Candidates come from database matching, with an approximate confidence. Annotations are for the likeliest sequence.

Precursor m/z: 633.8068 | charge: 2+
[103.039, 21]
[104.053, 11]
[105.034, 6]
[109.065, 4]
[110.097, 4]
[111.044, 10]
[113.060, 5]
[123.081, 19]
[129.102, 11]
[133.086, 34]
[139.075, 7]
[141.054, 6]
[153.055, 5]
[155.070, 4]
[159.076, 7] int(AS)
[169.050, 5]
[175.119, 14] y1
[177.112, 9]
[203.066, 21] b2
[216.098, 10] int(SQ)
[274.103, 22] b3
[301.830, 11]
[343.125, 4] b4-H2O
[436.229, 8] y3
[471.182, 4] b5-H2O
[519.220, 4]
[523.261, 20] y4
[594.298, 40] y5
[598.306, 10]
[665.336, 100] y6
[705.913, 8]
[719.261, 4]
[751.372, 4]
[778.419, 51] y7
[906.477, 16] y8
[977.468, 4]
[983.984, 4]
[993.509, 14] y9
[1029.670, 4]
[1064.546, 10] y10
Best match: SDASQLAASFNR (confidence 99%)
Modified residues: none
Molecular formula: C52H83N17O20
Calculated mass: 1265.6000 Da
Precursor mass error: -0.8 ppm
Bond coverage: 9 of 11
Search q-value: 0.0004
Protein match: L-threonine dehydratase (ilvA, P73375)
Species: Synechocystis sp.

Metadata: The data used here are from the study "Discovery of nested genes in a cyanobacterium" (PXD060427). Sample: Synechocystis sp. PCC 6803. The sample: strain: PCC 6803 wild type; material: cells; genotype: wild type carrying rhamnose-inducible FLAG-tagged protein plasmid; medium: CD medium, high-density cultivation; time: 24 h after rhamnose induction; extract: anti-FLAG co-immunoprecipitation eluate. The proteins underwent trypsin digestion. The peptides were measured on Q Exactive HF. Fragment peaks have been charge-reduced to 1+ wherever their charge could be determined.